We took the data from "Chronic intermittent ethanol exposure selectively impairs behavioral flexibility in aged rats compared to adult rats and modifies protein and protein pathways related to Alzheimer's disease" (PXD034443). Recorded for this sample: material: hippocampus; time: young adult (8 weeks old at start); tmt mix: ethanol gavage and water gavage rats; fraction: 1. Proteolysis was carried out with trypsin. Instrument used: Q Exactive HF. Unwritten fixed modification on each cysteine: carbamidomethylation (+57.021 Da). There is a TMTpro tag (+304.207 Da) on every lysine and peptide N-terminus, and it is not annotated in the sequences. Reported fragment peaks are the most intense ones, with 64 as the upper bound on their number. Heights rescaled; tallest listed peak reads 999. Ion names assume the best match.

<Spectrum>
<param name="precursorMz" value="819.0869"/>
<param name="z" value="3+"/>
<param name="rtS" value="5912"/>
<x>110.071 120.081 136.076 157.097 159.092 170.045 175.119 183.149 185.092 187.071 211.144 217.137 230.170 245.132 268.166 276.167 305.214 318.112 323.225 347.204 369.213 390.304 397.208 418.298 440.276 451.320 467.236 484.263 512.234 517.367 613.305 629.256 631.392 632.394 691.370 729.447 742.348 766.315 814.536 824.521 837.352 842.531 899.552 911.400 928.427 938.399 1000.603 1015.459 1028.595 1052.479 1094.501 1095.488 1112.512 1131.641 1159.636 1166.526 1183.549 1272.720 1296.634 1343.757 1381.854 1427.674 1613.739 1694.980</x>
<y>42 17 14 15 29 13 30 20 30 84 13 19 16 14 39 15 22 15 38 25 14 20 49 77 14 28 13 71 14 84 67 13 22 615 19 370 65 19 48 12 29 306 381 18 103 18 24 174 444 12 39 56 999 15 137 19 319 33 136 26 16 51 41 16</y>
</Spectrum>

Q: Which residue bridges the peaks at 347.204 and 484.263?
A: Delta = 137.059; match: histidine (H) (residue mass 137.059).

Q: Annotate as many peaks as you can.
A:
- imm(H), 110.071
- int(PS-CO), 157.097
- imm(W), 159.092
- y1, 175.119
- int(PL-CO), 183.149
- int(PS), 185.092
- int(GE), 187.071
- int(PL), 211.144
- int(ML-CO), 217.137
- int(ML), 245.132
- int(PLG), 268.166
- y2, 276.167
- tag ion, 305.214
- int(GEM), 318.112
- y3, 347.204
- int(LAPS), 369.213
- a1, 390.304
- int(PLGE), 397.208
- b1, 418.298
- y4-NH3, 467.236
- y4, 484.263
- b2, 517.367
- y5, 613.305
- int(PSWEE), 629.256
- b3, 632.394
- b4, 729.447
- y6, 742.348
- int(PSWEEH), 766.315
- a5, 814.536
- b5-H2O, 824.521
- b5, 842.531
- b6, 899.552
- y7-NH3, 911.400
- y7, 928.427
- a7, 1000.603
- y8, 1015.459
- b7, 1028.595
- y9-H2O, 1094.501
- y9-NH3, 1095.488
- y9, 1112.512
- a8, 1131.641
- b8, 1159.636
- y10-NH3, 1166.526
- y10, 1183.549
- b9, 1272.720
- y11, 1296.634
- b10, 1343.757
- y12, 1427.674
- y14, 1613.739

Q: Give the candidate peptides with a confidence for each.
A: LVDPLGEMLAPSWEEHATR
Probability correct: 90%

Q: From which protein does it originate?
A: Phosphoacetylglucosamine mutase (Pgm3, A6I1U8), residues 75 to 93.